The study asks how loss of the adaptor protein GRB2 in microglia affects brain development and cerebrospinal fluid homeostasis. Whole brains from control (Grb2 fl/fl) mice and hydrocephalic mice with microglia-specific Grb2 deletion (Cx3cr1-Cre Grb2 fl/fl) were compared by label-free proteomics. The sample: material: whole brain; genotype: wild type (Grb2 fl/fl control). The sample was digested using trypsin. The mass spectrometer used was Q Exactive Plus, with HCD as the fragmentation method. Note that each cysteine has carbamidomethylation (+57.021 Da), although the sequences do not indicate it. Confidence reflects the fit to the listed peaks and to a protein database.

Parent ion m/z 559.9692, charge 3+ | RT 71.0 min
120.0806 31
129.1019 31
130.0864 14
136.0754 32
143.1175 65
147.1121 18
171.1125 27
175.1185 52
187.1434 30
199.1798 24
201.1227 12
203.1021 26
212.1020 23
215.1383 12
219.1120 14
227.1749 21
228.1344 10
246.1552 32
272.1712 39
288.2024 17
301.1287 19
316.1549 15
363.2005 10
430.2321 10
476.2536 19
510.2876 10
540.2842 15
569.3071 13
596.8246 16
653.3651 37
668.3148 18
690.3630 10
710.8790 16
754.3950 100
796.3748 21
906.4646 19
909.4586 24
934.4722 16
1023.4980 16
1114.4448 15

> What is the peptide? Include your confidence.
AVSDLLQPERPPEAR
Confidence in the match: 99%

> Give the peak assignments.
[(175.1185, "y1"), (246.1552, "y2"), (569.3071, "y5"), (476.2536, "y8(2+)"), (540.2842, "y9(2+)"), (596.8246, "y10(2+)"), (653.3651, "y11(2+)"), (710.8790, "y12(2+)"), (754.3950, "y13(2+)"), (171.1125, "b2"), (934.4722, "y8-NH3"), (143.1175, "a2"), (199.1798, "internal-LL-CO"), (227.1749, "internal-LL")]